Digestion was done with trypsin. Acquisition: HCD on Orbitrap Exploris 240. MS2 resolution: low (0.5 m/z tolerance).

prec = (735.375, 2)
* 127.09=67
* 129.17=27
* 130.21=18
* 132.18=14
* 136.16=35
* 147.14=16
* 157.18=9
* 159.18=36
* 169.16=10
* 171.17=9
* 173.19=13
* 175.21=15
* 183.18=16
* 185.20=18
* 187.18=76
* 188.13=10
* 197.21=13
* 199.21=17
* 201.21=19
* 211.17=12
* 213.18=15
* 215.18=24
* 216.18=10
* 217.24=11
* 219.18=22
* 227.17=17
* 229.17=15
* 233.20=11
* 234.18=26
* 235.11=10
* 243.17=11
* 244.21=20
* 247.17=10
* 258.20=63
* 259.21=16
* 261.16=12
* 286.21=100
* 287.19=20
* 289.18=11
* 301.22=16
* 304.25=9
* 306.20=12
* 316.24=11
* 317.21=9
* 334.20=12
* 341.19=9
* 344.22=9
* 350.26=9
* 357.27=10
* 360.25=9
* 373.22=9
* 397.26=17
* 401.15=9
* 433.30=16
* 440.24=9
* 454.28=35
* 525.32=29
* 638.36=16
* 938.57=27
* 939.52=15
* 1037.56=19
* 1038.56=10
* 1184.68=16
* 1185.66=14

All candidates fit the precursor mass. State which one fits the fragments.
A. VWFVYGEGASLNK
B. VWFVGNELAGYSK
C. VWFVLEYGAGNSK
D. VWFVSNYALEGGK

B (VWFVGNELAGYSK). Counting the matched b and y ions gives 7 for A, 11 for B, 7 for C and 8 for D.

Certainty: 99%
Peaks accounted for: {"b2": 286.21, "a2": 258.20, "imm. W": 159.18, "imm. Y": 136.16, "y4": 454.28, "y5": 525.32, "y1-H2O": 129.17, "y9": 938.57, "y2": 234.18, "y10": 1037.56, "y3": 397.26, "y1": 147.14, "y11": 1184.68, "b3": 433.30, "y6": 638.36, "y9 M+1": 939.52, "y11 M+1": 1185.66, "y10 M+1": 1038.56}